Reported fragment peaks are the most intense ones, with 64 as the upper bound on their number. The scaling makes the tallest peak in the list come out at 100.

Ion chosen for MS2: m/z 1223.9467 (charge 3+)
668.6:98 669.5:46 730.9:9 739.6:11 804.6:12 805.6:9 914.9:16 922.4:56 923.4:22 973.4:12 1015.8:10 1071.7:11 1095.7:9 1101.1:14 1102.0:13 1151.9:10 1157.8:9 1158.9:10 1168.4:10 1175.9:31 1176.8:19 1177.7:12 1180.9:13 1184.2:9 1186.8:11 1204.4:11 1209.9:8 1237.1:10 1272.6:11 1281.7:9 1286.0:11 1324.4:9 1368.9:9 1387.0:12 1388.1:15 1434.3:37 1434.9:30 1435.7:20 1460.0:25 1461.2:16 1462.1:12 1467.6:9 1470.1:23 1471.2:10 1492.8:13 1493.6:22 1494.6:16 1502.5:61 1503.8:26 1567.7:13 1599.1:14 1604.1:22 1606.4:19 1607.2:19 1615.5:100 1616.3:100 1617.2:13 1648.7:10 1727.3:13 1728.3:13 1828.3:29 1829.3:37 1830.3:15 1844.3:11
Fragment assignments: 668.6 = y6 | 739.6 = y7 | 1015.8 = y9 | 1460.0 = y13 | 1604.1 = y15 | 922.4 = y18^2+ | 1157.8 = y22^2+ | 1286.0 = y24^2+ | 804.6 = b8 | 1470.1 = b14 | 1727.3 = b16 | 1828.3 = b17 | 914.9 = b17^2+ | 1648.7 = b32^2+ | 1599.1 = b15 or b31^2+ | 669.5 = y6 iso1 | 1471.2 = b14 iso1 | 1728.3 = b16 iso1 | 1829.3 = b17 iso1
Ranked matches:
- VDVQPPPAPQAQQIEQTPAAGSPFSLM[Oxidation]EAPPVEAR [90%]
Calculated mass: 3668.8145 Da; Mass error: +1.0 ppm; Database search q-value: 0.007; Organism: Selaginella moellendorffii; Measured neutral mass: 3668.818 Da; Order not fixed by the main ion series: V1-A8, P9-A11, E15-Q16, P18-A20, G21-S22, P23-L26, M27-E28, P30-V32, E33-R35

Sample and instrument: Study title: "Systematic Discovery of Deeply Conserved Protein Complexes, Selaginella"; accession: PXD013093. The specimen is from Selaginella moellendorffii. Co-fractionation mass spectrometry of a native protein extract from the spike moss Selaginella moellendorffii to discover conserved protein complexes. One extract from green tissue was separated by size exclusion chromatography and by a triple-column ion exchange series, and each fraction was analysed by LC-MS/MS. The sample: run type: fraction series; material: green tissue; extract: native protein extract, size exclusion chromatography; fraction: SEC fraction 12. The proteins had been digested by trypsin. Instrument for these spectra: Orbitrap Fusion Lumos. Fragment m/z values are accurate only to about 0.5.